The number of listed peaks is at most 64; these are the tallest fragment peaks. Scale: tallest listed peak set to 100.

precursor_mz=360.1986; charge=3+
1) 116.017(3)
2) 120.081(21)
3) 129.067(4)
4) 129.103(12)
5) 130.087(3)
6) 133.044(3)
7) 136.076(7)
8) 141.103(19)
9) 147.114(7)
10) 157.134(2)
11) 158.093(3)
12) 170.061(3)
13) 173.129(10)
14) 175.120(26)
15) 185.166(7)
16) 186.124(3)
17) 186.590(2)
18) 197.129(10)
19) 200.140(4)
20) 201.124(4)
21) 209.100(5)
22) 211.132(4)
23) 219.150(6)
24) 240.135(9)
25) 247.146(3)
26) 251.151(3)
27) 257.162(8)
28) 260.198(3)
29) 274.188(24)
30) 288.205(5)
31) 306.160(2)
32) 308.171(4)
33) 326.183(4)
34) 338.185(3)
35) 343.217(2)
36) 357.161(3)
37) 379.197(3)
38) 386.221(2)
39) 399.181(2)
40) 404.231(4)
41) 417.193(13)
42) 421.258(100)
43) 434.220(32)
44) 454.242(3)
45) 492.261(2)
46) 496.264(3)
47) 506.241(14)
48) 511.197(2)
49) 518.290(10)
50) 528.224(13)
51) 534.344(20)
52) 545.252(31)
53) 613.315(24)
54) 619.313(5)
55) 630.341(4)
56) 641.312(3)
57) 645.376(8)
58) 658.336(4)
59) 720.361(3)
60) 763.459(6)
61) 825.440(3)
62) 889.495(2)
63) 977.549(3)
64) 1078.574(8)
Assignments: immonium F = 120.081 | immonium C(cam) = 133.044 | y(1)-NH3 = 158.093 | y(1) = 175.120 | b(1) = 186.124 | b(3)++ = 209.100 | y(3)++ = 211.132 | FV-CO internal = 219.150 | b(2)-NH3 = 240.135 | FV internal = 247.146 | b(2) = 257.162 | y(2) = 274.188 | b(3)-H2O = 399.181 | y(3)-NH3 = 404.231 | b(3) = 417.193 | y(3) = 421.258 | b(4)-NH3 = 528.224 | y(4) = 534.344 | b(4) = 545.252 | a(5) = 630.341 | b(5)-NH3 = 641.312 | y(5)-NH3 = 645.376 | b(5) = 658.336
Call: [Carbamidomethyl]-KAC[Carbamidomethyl]QIFVR, likely, 80% or K[Carbamidomethyl]AC[Carbamidomethyl]QIFVR, unlikely, 10%
The doubt is over which residue is modified.
From protein: Heterogeneous nuclear ribonucleoprotein M (HNRNPM, P52272) | Protein's organism: Homo sapiens | Precursor neutral mass: 1077.574 Da

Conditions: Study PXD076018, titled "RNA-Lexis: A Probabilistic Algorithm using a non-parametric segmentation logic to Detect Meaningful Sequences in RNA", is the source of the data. Sample: Homo sapiens. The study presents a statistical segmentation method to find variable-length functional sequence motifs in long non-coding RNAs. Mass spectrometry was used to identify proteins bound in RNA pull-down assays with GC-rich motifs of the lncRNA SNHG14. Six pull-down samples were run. The proteins were cleaved with trypsin. Data were collected on Orbitrap Exploris 480. Peaks come from MaxQuant's processed lists, in which most multiply charged fragments are given as 1+.